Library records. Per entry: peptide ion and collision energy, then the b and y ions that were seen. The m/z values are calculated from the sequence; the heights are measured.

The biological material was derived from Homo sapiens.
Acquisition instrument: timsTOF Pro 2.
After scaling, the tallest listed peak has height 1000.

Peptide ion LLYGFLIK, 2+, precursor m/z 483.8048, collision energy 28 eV
227.175 ... 178 [b2+]
260.197 ... 183 [y2+]
373.281 ... 131 [y3+]
447.260 ... 222 [b4+]
520.349 ... 131 [y4+]
577.371 ... 492 [y5+]
594.329 ... 186 [b5+]
707.413 ... 111 [b6+]
740.434 ... 1000 [y6+]
820.497 ... 69 [b7+]
853.518 ... 478 [y7+]

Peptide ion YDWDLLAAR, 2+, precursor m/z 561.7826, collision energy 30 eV
246.156 ... 89 [y2+]
279.098 ... 164 [b2+]
317.193 ... 385 [y3+]
430.277 ... 542 [y4+]
465.177 ... 33 [b3+]
543.361 ... 420 [y5+]
580.204 ... 159 [b4+]
658.388 ... 898 [y6+]
693.288 ... 95 [b5+]
806.372 ... 53 [b6+]
844.468 ... 1000 [y7+]
959.495 ... 86 [y8+]

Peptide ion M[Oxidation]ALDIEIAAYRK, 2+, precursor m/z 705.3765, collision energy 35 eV
219.080 ... 523 [b2+]
303.214 ... 236 [y2+]
332.164 ... 649 [b3+]
447.191 ... 408 [b4+]
466.277 ... 382 [y3+]
537.314 ... 257 [y4+]
560.275 ... 272 [b5+]
608.352 ... 1000 [y5+]
689.317 ... 414 [b6+]
721.436 ... 544 [y6+]
802.401 ... 162 [b7+]
850.478 ... 770 [y7+]
963.562 ... 79 [y8+]
1078.589 ... 58 [y9+]
1191.673 ... 366 [y10+]
1262.710 ... 52 [y11+]